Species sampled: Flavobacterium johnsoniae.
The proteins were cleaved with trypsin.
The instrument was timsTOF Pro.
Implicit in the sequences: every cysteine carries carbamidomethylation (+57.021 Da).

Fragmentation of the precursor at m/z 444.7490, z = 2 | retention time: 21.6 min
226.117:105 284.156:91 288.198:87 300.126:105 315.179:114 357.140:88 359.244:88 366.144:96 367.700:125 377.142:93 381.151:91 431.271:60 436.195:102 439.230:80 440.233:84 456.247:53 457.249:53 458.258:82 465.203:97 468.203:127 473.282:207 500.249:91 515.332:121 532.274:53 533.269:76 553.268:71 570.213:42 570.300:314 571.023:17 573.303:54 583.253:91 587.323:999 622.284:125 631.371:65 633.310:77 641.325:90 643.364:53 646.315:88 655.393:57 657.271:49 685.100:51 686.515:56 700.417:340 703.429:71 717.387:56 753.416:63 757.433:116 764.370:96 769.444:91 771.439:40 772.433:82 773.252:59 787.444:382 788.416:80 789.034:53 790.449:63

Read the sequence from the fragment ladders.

Neutral mass 887.483 Da (precursor m/z 444.7490, 2+).

y series read C-terminus first; origin at water plus a proton (19.018):
y2 288.198: +269.180 = possibly L/I + R
y3 359.244: +71.046 = A
y4 473.282: +114.038 = N
y5 587.323: +114.041 = N
y6 700.417: +113.094 = L/I
y7 787.444: +87.027 = S
MH+ exceeds the last y ion by 101.05, corresponding to T

Partial sequence: TSLNNA<gap 269.180>. L = Leu or Ile.

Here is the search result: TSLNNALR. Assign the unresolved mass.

LR accounts for the 269.180 gap (calc. 269.185).
The peptide's calculated mass is 887.482 Da.

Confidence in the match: very high, 99%
Fragment matches:
- b3-H2O, 284.156
- y2, 288.198
- y3, 359.244
- y4, 473.282
- y5-NH3, 570.300
- y5, 587.323
- y6, 700.417
- y7-H2O, 769.444
- y7, 787.444